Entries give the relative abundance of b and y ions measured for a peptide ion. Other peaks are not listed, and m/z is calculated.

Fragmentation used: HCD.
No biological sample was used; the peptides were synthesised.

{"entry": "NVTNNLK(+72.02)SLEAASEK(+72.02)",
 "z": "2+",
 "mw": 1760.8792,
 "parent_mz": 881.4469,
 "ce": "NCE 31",
 "Mz": [214.119,219.134,315.166,348.177,410.208,435.209,543.252,577.283,628.828,656.336,706.325,724.367,772.384,774.891,819.409,824.425,906.441,1106.558,1219.642,1327.685,1333.685,1414.717,1447.728,1548.775],
 "int": [87,5,61,2,19,2,12,5,3,19,58,6,9,4,29,5,100,78,14,6,16,1,6,10],
 "ion": ["b2","y1","b3","y2","y7 2+","y3","b5","y5","b11 2+","b6","y6","y12 2+","b14 2+","y13 2+","y7","y14 2+","y8","y9","y10","b12","y11","b13","y12","y13"]}

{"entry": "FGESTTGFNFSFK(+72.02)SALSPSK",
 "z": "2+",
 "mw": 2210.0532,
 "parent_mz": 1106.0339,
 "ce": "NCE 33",
 "Mz": [147.113,205.097,234.145,331.198,334.140,418.230,421.172,531.314,602.351,689.383,889.499,1036.567,1123.599,1270.668,1384.711,1531.779,1588.801,1689.848],
 "int": [14,39,21,100,27,82,14,19,22,50,26,16,47,34,33,9,33,17],
 "ion": ["y1","b2","y2","y3","b3","y4","b4","y5","y6","y7","y8","y9","y10","y11","y12","y13","y14","y15"]}

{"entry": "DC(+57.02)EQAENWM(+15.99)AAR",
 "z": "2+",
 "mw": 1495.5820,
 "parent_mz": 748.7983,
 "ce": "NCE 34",
 "Mz": [175.119,246.156,317.193,464.229,650.308,764.351,893.393,964.431,1092.489],
 "int": [100,23,52,22,14,41,44,67,40],
 "ion": ["y1","y2","y3","y4","y5","y6","y7","y8","y9"]}

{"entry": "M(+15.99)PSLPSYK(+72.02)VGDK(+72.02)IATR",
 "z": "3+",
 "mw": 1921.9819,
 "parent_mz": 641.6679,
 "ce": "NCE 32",
 "Mz": [175.119,230.648,245.095,276.167,347.204,388.219,416.730,460.288,496.742,542.264,546.276,566.322,629.296,660.404,775.431,792.360,796.438,832.452,888.481,931.521,992.476,1091.544,1131.637,1294.700,1381.732,1463.709],
 "int": [60,1,10,9,33,3,2,27,8,4,2,11,5,24,17,15,17,100,5,41,16,2,2,1,1,1],
 "ion": ["y1","y4 2+","b2","y2","y3","y6 2+","y7 2+","y4","b8 2+","b5","b9 2+","y9 2+","b6","y5","y6","b7","y13 2+","y7","y15 2+","y8","b8","b9","y9","y10","y11","b12"]}

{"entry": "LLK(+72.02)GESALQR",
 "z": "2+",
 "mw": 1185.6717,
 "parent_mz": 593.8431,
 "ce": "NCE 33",
 "Mz": [175.119,227.175,303.178,416.262,427.292,480.759,484.313,487.299,537.301,574.331,703.373,760.395,960.511,1073.595],
 "int": [10,10,3,5,11,20,1,5,4,21,13,100,65,6],
 "ion": ["y1","b2","y2","y3","b3","y8 2+","b4","y4","y9 2+","y5","y6","y7","y8","y9"]}

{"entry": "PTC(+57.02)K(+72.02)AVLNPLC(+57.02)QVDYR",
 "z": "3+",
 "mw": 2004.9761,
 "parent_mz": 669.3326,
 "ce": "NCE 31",
 "Mz": [175.119,199.108,315.649,338.182,453.209,478.747,552.278,583.816,680.336,688.853,777.394,840.367,904.445,953.451,956.487],
 "int": [22,8,1,100,13,1,18,2,32,1,3,1,5,1,1],
 "ion": ["y1","b2","b5 2+","y2","y3","b8 2+","y4","b10 2+","y5","y11 2+","b13 2+","y6","y14 2+","y7","b8"]}

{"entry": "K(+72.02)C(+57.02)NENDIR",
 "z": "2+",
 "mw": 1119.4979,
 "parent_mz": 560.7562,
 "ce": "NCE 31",
 "Mz": [175.119,259.140,288.203,403.230,517.273,646.315,760.358],
 "int": [53,1,100,4,97,10,76],
 "ion": ["y1","y4 2+","y2","y3","y4","y5","y6"]}

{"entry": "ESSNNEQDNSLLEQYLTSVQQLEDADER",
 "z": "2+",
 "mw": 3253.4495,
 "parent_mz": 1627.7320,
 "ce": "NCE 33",
 "Mz": [175.119,304.162,490.226,605.253,734.295,847.379,975.438,1103.496,1202.565,1289.597,1390.645,1503.729,1666.792],
 "int": [46,100,37,25,21,46,21,62,18,50,60,57,30],
 "ion": ["y1","y2","y4","y5","y6","y7","y8","y9","y10","y11","y12","y13","y14"]}

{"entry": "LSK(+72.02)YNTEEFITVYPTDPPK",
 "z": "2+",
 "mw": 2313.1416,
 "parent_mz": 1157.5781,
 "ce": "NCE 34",
 "Mz": [147.113,201.123,244.166,341.218,401.239,564.303,654.346,817.409,916.477,1017.525,1130.609,1277.678,1636.810],
 "int": [4,3,19,100,9,3,41,18,4,12,4,5,3],
 "ion": ["y1","b2","y2","y3","b3","b4","y6","y7","y8","y9","y10","y11","y14"]}

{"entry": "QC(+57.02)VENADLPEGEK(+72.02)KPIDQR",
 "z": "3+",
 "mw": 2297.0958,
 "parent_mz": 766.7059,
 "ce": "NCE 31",
 "Mz": [175.119,266.148,303.178,314.674,378.722,418.204,478.780,531.289,571.812,628.341,636.333,684.859,741.402,756.436,798.915,834.434,891.455,955.976,956.552,1005.511,1085.595,1142.616,1271.659,1368.712,1481.796],
 "int": [24,1,100,2,1,6,1,1,18,67,5,66,47,17,15,13,8,20,5,11,1,11,3,36,1],
 "ion": ["y1","y4 2+","y2","y5 2+","y6 2+","y3","y7 2+","y4","y9 2+","y5","y10 2+","y11 2+","y12 2+","y6","y13 2+","y14 2+","y15 2+","y16 2+","y7","y17 2+","y8","y9","y10","y11","y12"]}

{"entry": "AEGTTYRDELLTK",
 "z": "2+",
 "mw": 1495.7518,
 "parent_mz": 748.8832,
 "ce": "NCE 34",
 "Mz": [147.113,201.087,248.160,258.108,361.245,390.188,512.223,648.843,675.830,894.395,1023.438,1136.522,1249.606,1296.679,1350.654],
 "int": [73,28,100,11,54,11,11,16,9,27,73,69,64,25,24],
 "ion": ["y1","b2","y2","b3","y3","b7 2+","b9 2+","y11 2+","b12 2+","b8","b9","b10","b11","y11","b12"]}

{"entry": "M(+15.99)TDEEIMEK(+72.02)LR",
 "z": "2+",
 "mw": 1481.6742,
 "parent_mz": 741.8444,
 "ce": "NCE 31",
 "Mz": [175.119,249.090,288.203,364.117,374.705,488.319,493.160,598.247,617.362,622.202,748.402,861.486,990.529,995.370,1119.571,1234.598],
 "int": [61,37,4,55,9,35,20,19,65,20,100,34,33,3,19,64],
 "ion": ["y1","b2","y2","b3","y5 2+","y3","b4","b9 2+","y4","b5","y5","y6","y7","b8","y8","y9"]}

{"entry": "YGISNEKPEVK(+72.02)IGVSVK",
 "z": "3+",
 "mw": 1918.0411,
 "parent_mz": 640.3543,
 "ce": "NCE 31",
 "Mz": [147.113,221.092,246.181,333.213,334.176,401.755,451.289,489.303,509.746,559.280,564.337,602.387,628.385,664.294,744.391,749.927,793.443,802.503,849.985,878.496,901.572,1018.484,1030.614,1127.667,1430.753],
 "int": [37,55,10,47,18,6,5,43,4,2,15,25,17,1,1,17,75,16,15,25,11,5,2,100,1],
 "ion": ["y1","b2","y2","y3","b3","y7 2+","y8 2+","y5","b9 2+","b10 2+","y10 2+","y6","y11 2+","b6","b13 2+","y13 2+","y14 2+","y7","y15 2+","y16 2+","y8","b9","y9","y10","b12"]}

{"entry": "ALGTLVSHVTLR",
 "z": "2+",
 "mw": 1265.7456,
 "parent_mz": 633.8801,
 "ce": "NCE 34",
 "Mz": [175.119,185.128,242.150,288.203,343.198,356.709,389.251,406.243,456.282,462.785,488.319,513.309,541.819,598.362,625.378,712.410,779.441,811.478,878.509,924.562,1025.610,1082.632,1195.716],
 "int": [27,29,11,16,16,7,12,13,3,8,14,7,25,8,31,100,2,84,2,43,13,71,1],
 "ion": ["y1","b2","b3","y2","b4","y6 2+","y3","y7 2+","b5","y8 2+","y4","y9 2+","y10 2+","y11 2+","y5","y6","b8","y7","b9","y8","y9","y10","y11"]}